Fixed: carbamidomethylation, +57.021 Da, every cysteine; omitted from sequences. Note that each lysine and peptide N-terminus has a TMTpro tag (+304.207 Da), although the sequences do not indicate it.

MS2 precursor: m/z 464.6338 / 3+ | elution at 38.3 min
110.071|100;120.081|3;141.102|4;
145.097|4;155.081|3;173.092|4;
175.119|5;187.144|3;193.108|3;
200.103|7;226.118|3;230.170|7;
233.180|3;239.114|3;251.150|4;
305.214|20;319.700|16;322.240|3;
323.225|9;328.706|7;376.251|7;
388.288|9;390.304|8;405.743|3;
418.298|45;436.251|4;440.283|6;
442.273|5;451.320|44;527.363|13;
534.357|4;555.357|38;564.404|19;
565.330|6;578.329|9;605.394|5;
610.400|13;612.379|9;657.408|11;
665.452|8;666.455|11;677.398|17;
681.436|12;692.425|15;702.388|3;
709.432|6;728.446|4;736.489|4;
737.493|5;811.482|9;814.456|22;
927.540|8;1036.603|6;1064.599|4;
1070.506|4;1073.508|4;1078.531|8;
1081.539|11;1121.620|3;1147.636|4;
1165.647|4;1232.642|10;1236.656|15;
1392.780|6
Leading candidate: LHTATLK, 0.99
Modifications: only the fixed ones
Mass error: +0.2 ppm
Share of listed intensity explained: 51%
Cleavages seen: 6 of 6
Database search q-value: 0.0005
Precursor neutral mass: 1390.880 Da
Peak identities:
451.32  y1
564.40  y2
665.45  y3
736.49  y4
418.30  b1
555.36  b2
328.71  b3(2+)
319.70  b3-H2O(2+)
709.43  b4-H2O
405.74  b5-H2O(2+)
390.30  a1
527.36  a2
145.10  TA-CO internal
155.08  TA-H2O internal
173.09  TA internal
239.11  HT internal
110.07  imm(H)
305.21  cleaved tag

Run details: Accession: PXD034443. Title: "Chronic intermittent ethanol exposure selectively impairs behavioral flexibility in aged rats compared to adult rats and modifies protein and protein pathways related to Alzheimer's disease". The biological source of the sample is Rattus norvegicus. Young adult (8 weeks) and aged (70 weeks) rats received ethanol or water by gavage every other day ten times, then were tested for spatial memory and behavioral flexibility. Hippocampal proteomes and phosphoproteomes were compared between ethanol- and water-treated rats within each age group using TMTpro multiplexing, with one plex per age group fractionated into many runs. Conditions of this sample: material: hippocampus; time: young adult (8 weeks old at start); tmt mix: ethanol gavage and water gavage rats; fraction: 16. Protease used: trypsin. Instrument | Q Exactive HF.